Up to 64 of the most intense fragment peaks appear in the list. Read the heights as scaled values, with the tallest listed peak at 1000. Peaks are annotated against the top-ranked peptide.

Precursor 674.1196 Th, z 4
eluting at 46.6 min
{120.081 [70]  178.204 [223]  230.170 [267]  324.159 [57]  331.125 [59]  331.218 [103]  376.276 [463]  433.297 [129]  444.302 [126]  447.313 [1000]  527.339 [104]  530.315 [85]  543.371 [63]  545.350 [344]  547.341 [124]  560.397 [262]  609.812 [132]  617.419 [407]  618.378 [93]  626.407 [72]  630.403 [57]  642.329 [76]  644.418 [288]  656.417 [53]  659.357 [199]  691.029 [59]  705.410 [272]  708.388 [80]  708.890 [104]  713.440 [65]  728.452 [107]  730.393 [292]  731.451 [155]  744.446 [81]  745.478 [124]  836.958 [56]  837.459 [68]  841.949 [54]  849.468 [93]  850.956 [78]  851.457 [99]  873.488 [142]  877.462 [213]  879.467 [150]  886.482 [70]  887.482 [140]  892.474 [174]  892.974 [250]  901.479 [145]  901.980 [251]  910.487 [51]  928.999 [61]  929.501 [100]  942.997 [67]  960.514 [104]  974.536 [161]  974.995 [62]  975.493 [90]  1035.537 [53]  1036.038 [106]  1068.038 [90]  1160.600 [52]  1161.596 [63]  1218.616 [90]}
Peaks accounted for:
- y1, 376.276
- y2, 447.313
- y3, 560.397
- y4, 617.419
- y5, 745.478
- b1, 331.218
- b2, 444.302
- b3, 545.350
- b4, 644.418
- b5, 731.451
- b7, 974.536
- b9, 1160.600
- b11++, 708.388
- b14++, 850.956
- b15++, 901.479
- b16++, 974.995
- y3-NH3, 543.371
- y5-NH3, 728.452
- y11-H2O++, 708.890
- y14-H2O++, 851.457
- b3-H2O, 527.339
- b4-H2O, 626.407
- b5-H2O, 713.440
- b14-H2O++, 841.949
- b15-H2O++, 892.474
- b15-NH3++, 892.974
- internal SQD, 331.125
- tag ion, 230.170
- b15++ 13C, 901.980
- b16++ 13C, 975.493
- b9 13C, 1161.596
Peptide call: [+229.1629]-TITVSQDEGVRPSTTM[+15.9949]QGLAK[+229.1629] (almost certain)
Modified residues: a TMT 6/10/11-plex tag on the N-terminus, oxidation on M16 and a TMT 6/10/11-plex tag on K21; Theoretical neutral mass: 2692.4471 Da; Mass error: +0.8 ppm; Intensity explained: 61%; Measured neutral mass: 2692.449 Da; Residues the ladder does not order: Q6-D7, E8-G9, V10-R11, P12-T14

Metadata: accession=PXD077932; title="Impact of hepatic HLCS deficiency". Source organism: Mus musculus. Recorded for this sample: run type: fraction series; material: liver; genotype: Hlcs floxed; time: 24 h fasted; tmt mix: eGFP-injected control and iCre-injected Hlcs liver knockout; fraction: 5. The enzyme used for digestion was trypsin. MS2 spectra: HCD, acquired on Orbitrap Fusion Lumos.